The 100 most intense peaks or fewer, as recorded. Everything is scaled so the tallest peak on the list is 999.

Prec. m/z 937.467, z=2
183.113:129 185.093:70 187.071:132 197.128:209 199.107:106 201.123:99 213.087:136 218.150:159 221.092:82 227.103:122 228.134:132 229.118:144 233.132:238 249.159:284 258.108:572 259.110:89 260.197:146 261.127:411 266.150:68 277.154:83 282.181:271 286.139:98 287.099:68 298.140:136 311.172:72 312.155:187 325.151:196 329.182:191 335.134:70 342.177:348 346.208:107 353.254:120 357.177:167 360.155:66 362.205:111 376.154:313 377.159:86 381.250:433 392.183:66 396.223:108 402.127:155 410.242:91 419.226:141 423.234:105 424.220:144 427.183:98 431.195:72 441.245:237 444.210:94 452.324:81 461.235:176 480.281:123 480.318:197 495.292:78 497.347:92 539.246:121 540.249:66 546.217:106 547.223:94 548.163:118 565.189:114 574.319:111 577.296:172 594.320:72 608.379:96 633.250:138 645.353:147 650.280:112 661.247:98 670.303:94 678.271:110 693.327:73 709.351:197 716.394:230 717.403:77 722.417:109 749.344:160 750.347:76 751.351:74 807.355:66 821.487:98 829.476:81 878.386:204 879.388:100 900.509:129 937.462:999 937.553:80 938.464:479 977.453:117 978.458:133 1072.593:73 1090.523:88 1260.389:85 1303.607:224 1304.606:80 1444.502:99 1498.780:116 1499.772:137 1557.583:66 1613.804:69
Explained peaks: 218.150 = y2, 346.208 = y3, 461.235 = y4, 574.319 = y5, 645.353 = y6, 716.394 = y7, 829.476 = y8, 900.509 = y9, 1072.593 = y11, 1498.780 = y15, 1613.804 = y16, 261.127 = b2, 376.154 = b3, 201.123 = y2-NH3, 329.182 = y3-NH3, 444.210 = y4-NH3, 197.128 = b2-CH4SO, 312.155 = b3-CH4SO, 233.132 = a2, 937.462 = parent++, 298.140 = int PEA, 357.177 = int IDQ, 427.183 = int PEAE, 377.159 = b3 13C, 717.403 = y7 13C, 1499.772 = y15 13C
Match: M[Oxidation]LDPEAETAAIAAIDQAK (secure)
Mods: oxidation on M1
Elemental formula: C79H132N20O30S
Monoisotopic mass: 1872.9139 Da
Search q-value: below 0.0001
Source protein: Chorismate synthase (aroC, Q8KCI9)
Taxon: Chlorobaculum tepidum
Stretches of unproven order: M1-L2, P4-E7, T8-A9, A17-K18

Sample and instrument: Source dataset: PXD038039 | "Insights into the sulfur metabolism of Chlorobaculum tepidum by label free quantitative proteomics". Derived from Chlorobaculum tepidum TLS. The sample: material: whole cell lysate; time: 40 hours post incubation. Enzymatic digestion was performed using trypsin. The technique used to fragment the peptides was HCD.